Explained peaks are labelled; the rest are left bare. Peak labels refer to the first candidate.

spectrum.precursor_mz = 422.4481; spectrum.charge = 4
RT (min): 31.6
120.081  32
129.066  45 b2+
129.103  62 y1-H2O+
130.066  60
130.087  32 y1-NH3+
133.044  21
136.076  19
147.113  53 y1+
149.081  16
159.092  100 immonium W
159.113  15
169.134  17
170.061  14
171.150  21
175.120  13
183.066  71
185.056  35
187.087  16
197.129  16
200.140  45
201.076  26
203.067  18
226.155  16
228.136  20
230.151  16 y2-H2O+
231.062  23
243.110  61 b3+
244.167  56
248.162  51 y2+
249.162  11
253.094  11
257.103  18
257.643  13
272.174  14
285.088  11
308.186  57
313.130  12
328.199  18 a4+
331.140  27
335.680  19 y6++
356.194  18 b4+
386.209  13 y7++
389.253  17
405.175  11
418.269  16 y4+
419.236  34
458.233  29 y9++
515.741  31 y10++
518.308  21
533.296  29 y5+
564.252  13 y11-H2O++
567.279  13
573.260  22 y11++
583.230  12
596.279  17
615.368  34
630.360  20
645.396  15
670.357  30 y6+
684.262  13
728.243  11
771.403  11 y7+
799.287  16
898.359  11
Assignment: GANLWDDGSTHDAVTK
Estimated confidence: 99%
Mods: none
Elemental formula: C71H107N21O27
Monoisotopic mass: 1685.7645 Da
Mass error: -0.7 ppm
Bonds covered: 12 of 15
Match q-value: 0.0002
Precursor neutral mass: 1685.763 Da

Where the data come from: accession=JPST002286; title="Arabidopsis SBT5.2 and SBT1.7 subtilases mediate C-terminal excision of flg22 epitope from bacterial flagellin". Sample details: organism: Arabidopsis thaliana; strain: Columbia; material: submerged culture medium; genotype: wild type; medium: B5 liquid medium with 1% sucrose; extract: Lys-C/trypsin digest. Enzyme: trypsin. The fragmentation method was HCD, and the measurements were made on Q Exactive.